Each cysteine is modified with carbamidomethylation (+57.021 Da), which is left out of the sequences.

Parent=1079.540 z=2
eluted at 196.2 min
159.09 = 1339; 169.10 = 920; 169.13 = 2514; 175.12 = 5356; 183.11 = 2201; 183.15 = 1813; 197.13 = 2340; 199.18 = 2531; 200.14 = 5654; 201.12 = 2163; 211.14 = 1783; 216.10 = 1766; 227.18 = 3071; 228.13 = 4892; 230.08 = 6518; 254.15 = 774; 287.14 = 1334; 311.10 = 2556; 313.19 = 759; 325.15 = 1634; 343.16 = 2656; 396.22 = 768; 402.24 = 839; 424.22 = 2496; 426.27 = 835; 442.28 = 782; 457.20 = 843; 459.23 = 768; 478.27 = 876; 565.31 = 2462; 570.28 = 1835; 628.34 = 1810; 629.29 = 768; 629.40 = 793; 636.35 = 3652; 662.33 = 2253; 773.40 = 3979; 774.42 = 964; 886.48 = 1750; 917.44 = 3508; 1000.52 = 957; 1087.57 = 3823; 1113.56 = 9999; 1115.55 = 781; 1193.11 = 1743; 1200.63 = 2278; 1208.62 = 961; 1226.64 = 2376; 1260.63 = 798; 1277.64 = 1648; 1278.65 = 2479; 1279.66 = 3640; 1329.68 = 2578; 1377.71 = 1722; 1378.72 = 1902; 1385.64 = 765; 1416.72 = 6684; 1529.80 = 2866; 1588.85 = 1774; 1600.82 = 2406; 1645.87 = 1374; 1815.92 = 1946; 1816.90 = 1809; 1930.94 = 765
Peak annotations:
| m/z | ion |
|---|---|
| 175.12 | y1 |
| 402.24 | y3 |
| 565.31 | y4 |
| 636.35 | y5 |
| 773.40 | y6 |
| 886.48 | y7 |
| 1000.52 | y8 |
| 1087.57 | y9 |
| 1200.63 | y10 |
| 1329.68 | y11 |
| 1416.72 | y12 |
| 1529.80 | y13 |
| 1600.82 | y14 |
| 1815.92 | y16 |
| 230.08 | b2 |
| 343.16 | b3 |
| 629.29 | b6 |
| 325.15 | b3-H2O |
| 313.19 | internal QAL |
Best match: DNLSQALSELSNLHAYNLR
Posterior probability: 0.99
Chemical formula: C92H148N28O32; Calculated mass: 2157.0814 Da; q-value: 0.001; Species: Taeniopygia guttata; Measured neutral mass: 2157.065 Da

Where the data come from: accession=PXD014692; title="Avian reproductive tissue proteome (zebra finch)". Sampled organism(s): Taeniopygia guttata. The sample: run type: fraction series; extract: RIPA buffer protein extract, SDS-PAGE in-gel tryptic digest. The digest was prepared with trypsin. The instrument was Q Exactive, and the fragmentation method was HCD.